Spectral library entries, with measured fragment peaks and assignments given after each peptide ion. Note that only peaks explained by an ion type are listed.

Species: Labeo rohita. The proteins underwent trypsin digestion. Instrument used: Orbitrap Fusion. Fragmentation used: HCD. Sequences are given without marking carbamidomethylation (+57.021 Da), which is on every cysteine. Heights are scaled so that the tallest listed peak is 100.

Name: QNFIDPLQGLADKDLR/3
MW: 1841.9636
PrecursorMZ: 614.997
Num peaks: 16
120.079 65 imm(F)
175.117 26 y_1
201.121 22 ID-CO internal
226.082 16 b_2-NH3
229.118 19 ID internal
243.105 19 b_2
288.201 100 y_2
373.151 21 b_3-NH3
531.322 14 y_4
600.274 33 b_5-H2O
613.345 64 y_11++
717.379 22 y_6
727.403 17 y_13++
887.483 57 y_8
998.525 25 y_9-NH3
1015.555 26 y_9
Confidence: confident, 99%

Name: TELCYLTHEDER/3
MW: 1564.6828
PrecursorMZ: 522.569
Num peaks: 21
110.070 21 imm(H)
136.075 67 imm(Y)
175.118 37 y_1
203.101 100 a_2
215.138 12 LT internal
231.096 63 b_2
274.120 29 LC internal
296.105 25 CY-CO internal
304.160 77 y_2
324.100 14 CY internal
343.148 16 y_5++
393.670 15 y_6++
437.183 16 LCY internal
531.743 19 y_8++
548.229 18 y_4
611.757 42 y_9++
668.300 40 y_10++
685.286 38 y_5
786.333 64 y_6
899.414 36 y_7
1062.476 32 y_8
Confidence: confident, 99%

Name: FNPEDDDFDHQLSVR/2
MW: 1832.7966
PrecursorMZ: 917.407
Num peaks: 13
120.079 15 imm(F)
262.116 11 b_2
342.128 11 PED internal
361.217 12 y_3
474.300 10 y_4
739.414 23 y_6
777.842 13 y_13-H2O++
786.846 100 y_13++
854.439 9 y_7
1001.510 12 y_8
1116.535 11 y_9
1231.564 10 y_10
1572.683 16 y_13
Confidence: confident, 99%